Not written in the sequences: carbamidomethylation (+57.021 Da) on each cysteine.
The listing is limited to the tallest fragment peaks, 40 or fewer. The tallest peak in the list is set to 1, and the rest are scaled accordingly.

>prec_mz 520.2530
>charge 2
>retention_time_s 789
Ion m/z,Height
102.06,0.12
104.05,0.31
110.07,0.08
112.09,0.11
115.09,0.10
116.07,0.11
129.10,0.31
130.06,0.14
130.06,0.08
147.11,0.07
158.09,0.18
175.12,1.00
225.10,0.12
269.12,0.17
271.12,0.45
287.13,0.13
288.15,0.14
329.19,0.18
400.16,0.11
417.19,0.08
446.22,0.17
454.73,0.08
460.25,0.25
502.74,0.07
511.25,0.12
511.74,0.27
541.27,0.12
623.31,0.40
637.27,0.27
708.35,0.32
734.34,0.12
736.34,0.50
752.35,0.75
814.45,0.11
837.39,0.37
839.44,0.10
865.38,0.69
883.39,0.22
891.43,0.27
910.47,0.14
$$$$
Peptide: MREYGVER, near certain, 99%
Modified residues: none
Formula: C43H70N14O14S
Precursor error: -0.2 ppm
Explained intensity: 77%
Bond coverage: 7 of 7
Source protein: Evolutionarily conserved signaling intermediate in Toll pathway, mitochondrial (ECSIT, Q9BQ95)
Taxon: Homo sapiens
Measured neutral mass: 1038.491 Da
Annotation: 102.06 is imm(E), 104.05 is imm(M), 112.09 is imm(R-NH3), 158.09 is y1-NH3, 175.12 is y1, 271.12 is b2-NH3, 287.13 is y2-NH3, 288.15 is b2, 400.16 is b3-NH3, 417.19 is b3, 446.22 is y7-NH3^2, 454.73 is y7^2, 460.25 is y4, 511.25 is p-H2O^2, 511.74 is p-NH3^2, 623.31 is y5, 637.27 is b5, 708.35 is a6, 734.34 is y6-H2O, 736.34 is b6, 752.35 is y6, 837.39 is a7, 865.38 is b7, 891.43 is y7-NH3

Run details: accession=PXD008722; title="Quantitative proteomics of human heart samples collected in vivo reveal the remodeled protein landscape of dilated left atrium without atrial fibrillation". Organism of origin: Homo sapiens. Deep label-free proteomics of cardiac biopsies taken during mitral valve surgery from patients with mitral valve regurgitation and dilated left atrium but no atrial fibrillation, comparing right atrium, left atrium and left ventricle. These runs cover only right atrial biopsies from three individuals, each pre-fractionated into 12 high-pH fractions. Sample details: material: right atrium biopsy; clinical group: mitral valve regurgitation; fraction: 4. Cleaved with trypsin. Tandem mass spectra were obtained on Q Exactive by means of HCD fragmentation.